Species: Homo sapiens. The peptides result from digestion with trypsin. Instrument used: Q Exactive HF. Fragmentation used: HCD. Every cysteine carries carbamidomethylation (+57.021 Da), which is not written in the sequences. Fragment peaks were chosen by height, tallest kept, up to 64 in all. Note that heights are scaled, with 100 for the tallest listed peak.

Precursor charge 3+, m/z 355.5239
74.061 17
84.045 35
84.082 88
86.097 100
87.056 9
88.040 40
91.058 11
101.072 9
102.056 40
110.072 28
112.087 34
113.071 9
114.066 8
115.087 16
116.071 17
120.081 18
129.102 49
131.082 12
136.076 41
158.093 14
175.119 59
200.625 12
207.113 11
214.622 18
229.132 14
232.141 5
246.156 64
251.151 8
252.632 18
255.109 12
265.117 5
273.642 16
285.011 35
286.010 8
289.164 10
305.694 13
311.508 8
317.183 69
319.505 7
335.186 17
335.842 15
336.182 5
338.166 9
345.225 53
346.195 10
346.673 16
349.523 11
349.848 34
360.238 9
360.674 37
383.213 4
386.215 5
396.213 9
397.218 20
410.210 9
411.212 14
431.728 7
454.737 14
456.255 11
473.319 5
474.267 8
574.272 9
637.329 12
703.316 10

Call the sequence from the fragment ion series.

Neutral precursor mass: 1063.550 Da, from m/z 355.5239 at charge 3+.

With water plus a proton (19.018) as the starting point, the y ladder from the C-terminus reads:
y1 175.119: +156.101 = R
y2 246.156: +71.037 = A
y3 345.225: +99.069 = V
y4 474.267: +129.042 = E
y5 637.329: +163.062 = Y
The gap from the last y ion to the whole peptide (MH+) is 427.23, which corresponds to residues not identified by this step

Result: [427.23 Da]YEVAR, incomplete where a mass is shown.

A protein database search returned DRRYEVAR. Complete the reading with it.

- DRR: calculated 427.229, observed 427.23
Its calculated mass is 1063.552 Da, and the precursor gives 1063.550.

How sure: very high, 99%
Marked peaks:
* 175.119 = y1
* 246.156 = y2
* 345.225 = y3
* 474.267 = y4
* 637.329 = y5
* 397.218 = y6++
* 317.183 = y7+++
* 214.622 = b3++
* 360.674 = b5++
* 410.210 = b6++
* 158.093 = y1-NH3
* 229.132 = y2-NH3
* 456.255 = y4-H2O
* 255.109 = b2-NH3
* 411.212 = b3-NH3
* 574.272 = b4-NH3
* 703.316 = b5-NH3
* 88.040 = a1
* 349.523 = parent-H2O+++
* 349.848 = parent-NH3+++
* 84.045 = immonium E-H2O
* 102.056 = immonium E
* 112.087 = immonium R-NH3
* 136.076 = immonium Y